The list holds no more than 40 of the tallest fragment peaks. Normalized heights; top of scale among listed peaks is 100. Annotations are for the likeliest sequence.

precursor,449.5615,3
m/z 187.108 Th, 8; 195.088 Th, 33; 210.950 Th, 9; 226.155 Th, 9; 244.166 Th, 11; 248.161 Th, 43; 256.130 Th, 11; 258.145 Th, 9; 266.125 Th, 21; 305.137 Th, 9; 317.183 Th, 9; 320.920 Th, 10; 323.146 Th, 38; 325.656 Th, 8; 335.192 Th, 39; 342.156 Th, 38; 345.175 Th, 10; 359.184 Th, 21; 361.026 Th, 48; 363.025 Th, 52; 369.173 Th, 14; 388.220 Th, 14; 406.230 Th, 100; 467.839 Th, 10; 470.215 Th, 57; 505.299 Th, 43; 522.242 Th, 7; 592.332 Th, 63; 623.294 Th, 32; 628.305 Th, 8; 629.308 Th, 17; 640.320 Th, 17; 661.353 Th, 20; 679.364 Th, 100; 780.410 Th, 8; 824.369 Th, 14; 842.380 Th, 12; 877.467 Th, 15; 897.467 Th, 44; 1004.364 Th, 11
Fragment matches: 248.161 y(2), 335.192 y(3), 406.230 y(4), 505.299 y(5), 592.332 y(6), 679.364 y(7), 780.410 y(8), 877.467 y(9), 342.156 b(3), 470.215 b(4), 842.380 b(8), 317.183 y(3)-18, 388.220 y(4)-18, 661.353 y(7)-18, 325.656 b(6)-18(2+), 369.173 b(7)-18(2+), 824.369 b(8)-18, 187.108 internal-SV, 195.088 internal-GH, 258.145 internal-SVA, 266.125 internal-HQ, 323.146 internal-GHQ, 345.175 internal-SSVA
Top candidate: FGHQPTSSVASTK, 0.99
Chemical formula: C58H91N17O20
Mass error: +0.0 ppm
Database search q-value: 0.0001
Species: Saccharomyces cerevisiae
Order not fixed by the main ion series: F1-H3, T12-K13

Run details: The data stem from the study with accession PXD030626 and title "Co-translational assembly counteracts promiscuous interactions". Sample origin: Saccharomyces cerevisiae. Conditions of this sample: material: affinity pull-down eluate. The digesting enzyme was trypsin. MS instrument: Orbitrap Fusion Lumos. Peaks come from MaxQuant's processed lists, in which most multiply charged fragments are given as 1+.